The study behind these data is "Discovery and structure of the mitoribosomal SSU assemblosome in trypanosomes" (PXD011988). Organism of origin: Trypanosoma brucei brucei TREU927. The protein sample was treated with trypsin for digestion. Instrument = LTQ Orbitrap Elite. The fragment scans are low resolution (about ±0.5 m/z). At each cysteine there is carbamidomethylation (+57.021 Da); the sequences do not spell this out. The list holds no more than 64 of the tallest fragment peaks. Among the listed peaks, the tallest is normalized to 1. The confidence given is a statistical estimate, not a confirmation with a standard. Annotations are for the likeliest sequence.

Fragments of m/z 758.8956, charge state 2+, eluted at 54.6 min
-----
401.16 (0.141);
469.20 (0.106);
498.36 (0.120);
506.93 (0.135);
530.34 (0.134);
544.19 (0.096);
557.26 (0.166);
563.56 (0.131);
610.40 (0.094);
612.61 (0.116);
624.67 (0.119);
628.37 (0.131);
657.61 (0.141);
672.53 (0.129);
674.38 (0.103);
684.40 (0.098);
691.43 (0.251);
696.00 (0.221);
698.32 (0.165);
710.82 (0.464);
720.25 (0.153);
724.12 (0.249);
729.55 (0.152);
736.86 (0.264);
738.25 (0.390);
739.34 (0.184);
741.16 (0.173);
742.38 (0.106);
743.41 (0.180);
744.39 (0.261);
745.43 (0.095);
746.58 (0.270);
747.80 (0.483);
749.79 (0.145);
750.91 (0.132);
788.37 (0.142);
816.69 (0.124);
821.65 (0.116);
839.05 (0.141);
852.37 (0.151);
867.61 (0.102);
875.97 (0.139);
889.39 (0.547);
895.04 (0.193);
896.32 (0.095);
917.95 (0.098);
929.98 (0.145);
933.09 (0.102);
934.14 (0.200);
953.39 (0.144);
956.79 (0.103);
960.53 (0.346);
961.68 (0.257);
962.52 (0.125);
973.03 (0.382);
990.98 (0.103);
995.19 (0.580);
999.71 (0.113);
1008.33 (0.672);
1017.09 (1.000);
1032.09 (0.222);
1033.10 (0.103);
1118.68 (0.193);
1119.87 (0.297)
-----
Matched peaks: 401.16: y3, 530.34: y4, 788.37: y6, 889.39: y7, 960.53: y8, 1118.68: y10, 557.26: b6, 628.37: b7, 729.55: b8, 610.40: b7-H2O, 749.79: precursor-H2O++, 961.68: y8 M+1
Best candidate: GLDLSAATEEELLR
ID confidence: probable, 90%
Modified residues: none; Formula: C64H109N17O25; Calculated monoisotopic mass: 1515.7781 Da; Precursor error: -0.9 ppm; Explained intensity: 19%; Organism: Trypanosoma brucei; Measured neutral mass: 1515.777 Da; Residues whose order the peaks leave open: G1-L4, S5-A6, L12-R14